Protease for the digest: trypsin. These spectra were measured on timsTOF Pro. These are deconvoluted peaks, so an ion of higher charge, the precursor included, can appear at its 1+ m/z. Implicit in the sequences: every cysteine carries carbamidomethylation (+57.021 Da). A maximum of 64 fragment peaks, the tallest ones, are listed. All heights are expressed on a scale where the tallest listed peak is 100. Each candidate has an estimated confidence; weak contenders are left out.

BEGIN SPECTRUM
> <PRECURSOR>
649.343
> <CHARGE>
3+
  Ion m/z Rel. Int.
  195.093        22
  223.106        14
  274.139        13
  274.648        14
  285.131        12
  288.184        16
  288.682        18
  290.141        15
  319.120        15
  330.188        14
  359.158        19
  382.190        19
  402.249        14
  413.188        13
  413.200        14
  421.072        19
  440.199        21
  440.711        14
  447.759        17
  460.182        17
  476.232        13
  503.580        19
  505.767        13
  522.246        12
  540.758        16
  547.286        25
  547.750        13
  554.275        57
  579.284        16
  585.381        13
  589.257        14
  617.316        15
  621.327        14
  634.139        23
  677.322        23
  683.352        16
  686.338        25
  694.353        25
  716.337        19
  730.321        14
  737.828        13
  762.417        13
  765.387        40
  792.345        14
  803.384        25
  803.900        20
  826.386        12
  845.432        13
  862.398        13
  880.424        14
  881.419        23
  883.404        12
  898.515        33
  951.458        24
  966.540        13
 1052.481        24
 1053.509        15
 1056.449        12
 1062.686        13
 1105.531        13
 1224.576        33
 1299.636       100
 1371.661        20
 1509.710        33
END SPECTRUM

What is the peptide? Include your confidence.
KVIPHFTATADAFKEDR - 99%

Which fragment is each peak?
* 290.14 = y2
* 547.29 = y4
* 694.35 = y5
* 765.39 = y6
* 880.42 = y7
* 440.71 = y7²⁺
* 951.46 = y8
* 476.23 = y8²⁺
* 1052.48 = y9
* 1224.58 = y11
* 1371.66 = y12
* 686.34 = y12²⁺
* 803.38 = y14²⁺
* 288.18 = b5²⁺
* 447.76 = b8²⁺
* 677.32 = y5-NH3
* 862.40 = y7-H2O
* 1105.53 = y10-H2O
* 274.14 = internal TAT
* 359.16 = internal ATAD
* 382.19 = internal PHF
* 554.28 = internal PHFTA

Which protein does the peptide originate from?
Protein disulfide-isomerase A5 (Pdia5, Q921X9), residues 429 to 445.

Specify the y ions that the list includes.
y2, y4, y5, y6, y7, y8, y9, y11, y12 and y14.